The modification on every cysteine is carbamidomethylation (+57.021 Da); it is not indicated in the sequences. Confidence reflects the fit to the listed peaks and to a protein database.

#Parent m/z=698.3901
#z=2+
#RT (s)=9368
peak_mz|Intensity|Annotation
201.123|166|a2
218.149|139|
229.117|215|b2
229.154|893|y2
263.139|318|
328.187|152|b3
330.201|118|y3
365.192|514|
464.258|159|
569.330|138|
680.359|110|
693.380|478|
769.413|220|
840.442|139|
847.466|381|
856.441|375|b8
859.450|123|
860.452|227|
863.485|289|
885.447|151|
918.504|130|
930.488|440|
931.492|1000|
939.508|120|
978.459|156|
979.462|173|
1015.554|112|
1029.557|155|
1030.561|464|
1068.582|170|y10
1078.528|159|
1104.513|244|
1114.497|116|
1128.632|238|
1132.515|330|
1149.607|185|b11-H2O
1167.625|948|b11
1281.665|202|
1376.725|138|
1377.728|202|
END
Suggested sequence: DLVAAEKEPITPL
How sure: 0.75
Other possibilities: something unlisted (0.25)

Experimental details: The sample was sourced from Schaalia odontolytica. The sample: material: cell wall; medium: brain heart infusion (BHI) broth; time: 24 h growth; extract: mutanolysin-released cell wall proteins. Proteins were subjected to digestion with trypsin. Acquisition was done on Orbitrap Fusion.